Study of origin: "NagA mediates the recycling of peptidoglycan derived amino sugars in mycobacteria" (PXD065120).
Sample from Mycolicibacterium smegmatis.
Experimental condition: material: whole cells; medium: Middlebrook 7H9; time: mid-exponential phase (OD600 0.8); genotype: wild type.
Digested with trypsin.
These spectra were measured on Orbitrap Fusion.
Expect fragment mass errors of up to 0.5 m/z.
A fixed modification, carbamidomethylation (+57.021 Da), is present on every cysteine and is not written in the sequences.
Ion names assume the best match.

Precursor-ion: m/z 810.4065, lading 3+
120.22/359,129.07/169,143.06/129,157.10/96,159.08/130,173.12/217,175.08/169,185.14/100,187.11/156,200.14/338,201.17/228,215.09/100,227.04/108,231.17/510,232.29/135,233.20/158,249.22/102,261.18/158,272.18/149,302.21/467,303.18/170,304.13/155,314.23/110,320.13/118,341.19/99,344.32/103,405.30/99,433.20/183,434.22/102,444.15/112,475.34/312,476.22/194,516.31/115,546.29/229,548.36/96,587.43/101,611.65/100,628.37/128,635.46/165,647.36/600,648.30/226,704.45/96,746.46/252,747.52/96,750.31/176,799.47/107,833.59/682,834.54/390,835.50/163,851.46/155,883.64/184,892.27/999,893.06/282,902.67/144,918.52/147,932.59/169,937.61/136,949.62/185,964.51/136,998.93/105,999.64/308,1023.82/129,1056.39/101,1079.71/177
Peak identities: 175.08 [y1 +R]; 750.31 [y6]; 918.52 [y8 +PA]; 314.23 [b3 +AEI]; 1056.39 [b10]; 949.62 [b19++]; 157.10 [y1-H2O]; 173.12 [a2]
Best hit: AEIVVMSNVLGAPETPAMSLDER, probability 0.90
PTMs: none
Molecular formula: C103H173N27O36S2
Share of listed intensity explained: 9%
Measured neutral mass: 2428.198 Da
Order taken from the database: A1-I3, V4-L10, G11-T15, P16-A17, M18-S19, L20-E22